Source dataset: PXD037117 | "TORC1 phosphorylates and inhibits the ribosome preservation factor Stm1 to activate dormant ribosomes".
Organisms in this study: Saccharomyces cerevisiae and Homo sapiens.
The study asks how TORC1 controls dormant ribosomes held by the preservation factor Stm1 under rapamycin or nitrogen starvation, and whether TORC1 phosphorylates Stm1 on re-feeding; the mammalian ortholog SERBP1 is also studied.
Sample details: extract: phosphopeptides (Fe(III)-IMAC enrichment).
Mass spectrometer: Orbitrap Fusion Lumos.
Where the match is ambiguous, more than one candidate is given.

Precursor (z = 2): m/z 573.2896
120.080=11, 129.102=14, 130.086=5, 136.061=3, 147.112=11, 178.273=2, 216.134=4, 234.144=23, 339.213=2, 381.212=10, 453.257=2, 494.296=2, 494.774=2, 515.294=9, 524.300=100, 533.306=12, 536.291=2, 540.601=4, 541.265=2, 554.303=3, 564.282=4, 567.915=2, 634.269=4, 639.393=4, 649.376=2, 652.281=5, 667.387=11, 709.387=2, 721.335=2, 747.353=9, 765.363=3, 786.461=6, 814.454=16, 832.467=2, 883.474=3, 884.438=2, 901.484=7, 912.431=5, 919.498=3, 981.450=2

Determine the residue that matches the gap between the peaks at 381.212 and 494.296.
Peak-to-peak difference 113.084; matches leucine or isoleucine (L/I), residue mass 113.084.

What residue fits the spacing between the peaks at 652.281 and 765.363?
The gap equals 113.082 and corresponds to leucine or isoleucine (L/I), which has a residue mass of 113.084.

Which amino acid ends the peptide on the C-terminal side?
Lysine (K)

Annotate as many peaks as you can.
y1 +K at 147.112; y2 +S at 234.144; y3 +F at 381.212; y4 +L at 494.296; y6 +NT at 709.387; b5 at 652.281; b6 +L at 765.363; b7 +F at 912.431; y1-H2O at 129.102; y1-NH3 at 130.086; y2-H2O at 216.134; b3-H3PO4 at 339.213; b4-H3PO4 at 453.257; b5-H3PO4 at 554.303; b5-H2O at 634.269; b6-H3PO4 at 667.387; b6-H2O at 747.353; b7-H3PO4 at 814.454; b8-H3PO4 at 901.484; b8-H2O at 981.450; a7 at 884.438; prec-H3PO4++ at 524.300; prec-H2O++ at 564.282; imm F at 120.080

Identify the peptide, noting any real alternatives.
RIS(ph)NTLFSK
Confidence: very strong, 99%

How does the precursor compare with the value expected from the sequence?
theoretical_mz=573.2894; error=+0.4 ppm.